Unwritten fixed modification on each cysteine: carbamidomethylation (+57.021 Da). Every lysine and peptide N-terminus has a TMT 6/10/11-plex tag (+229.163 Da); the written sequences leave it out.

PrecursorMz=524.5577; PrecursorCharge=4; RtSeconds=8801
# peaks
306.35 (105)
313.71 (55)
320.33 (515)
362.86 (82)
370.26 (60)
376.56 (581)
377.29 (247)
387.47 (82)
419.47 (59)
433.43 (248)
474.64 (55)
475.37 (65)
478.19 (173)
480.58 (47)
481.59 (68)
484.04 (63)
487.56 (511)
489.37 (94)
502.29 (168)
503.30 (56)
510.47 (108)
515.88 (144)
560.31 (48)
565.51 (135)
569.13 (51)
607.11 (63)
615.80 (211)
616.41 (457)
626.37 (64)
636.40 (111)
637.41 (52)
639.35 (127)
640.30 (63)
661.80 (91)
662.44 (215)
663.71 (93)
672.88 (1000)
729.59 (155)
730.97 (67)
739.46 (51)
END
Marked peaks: {"y3 +LFK": 636.40, "y4²⁺ +H": 387.47, "y8²⁺": 565.51, "y9²⁺ +T": 615.80, "y10²⁺ +I": 672.88, "b3 +SGQ": 502.29, "b4 +H": 639.35, "b4²⁺": 320.33, "b6²⁺ +LI": 433.43, "b11²⁺": 661.80, "b12³⁺ +H": 487.56, "b8-H2O²⁺": 510.47, "y1 or b5²⁺": 376.56, "b3 iso1": 503.30, "y3 iso1": 637.41, "b4 iso1": 640.30}
Sequences that fit: {"SGQHLITAVADHLFK": "99%"}
PTMs: only the fixed ones | Formula: C90[13C]8H157N23[15N]2O25 | Theoretical neutral mass: 2094.1992 Da | Share of listed intensity explained: 61% | Bond coverage: 7 of 14 | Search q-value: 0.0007 | Protein match: Alanyl-tRNA editing protein Aarsd1 (AARSD1, Q9BTE6) | Position in protein: 110-124 | Taxon: Homo sapiens

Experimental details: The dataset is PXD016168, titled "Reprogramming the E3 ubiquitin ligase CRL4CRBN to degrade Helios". Sample: Homo sapiens. Digestion protease: trypsin. Setup: Orbitrap Fusion Lumos, CID. Expect fragment mass errors of up to 0.5 m/z.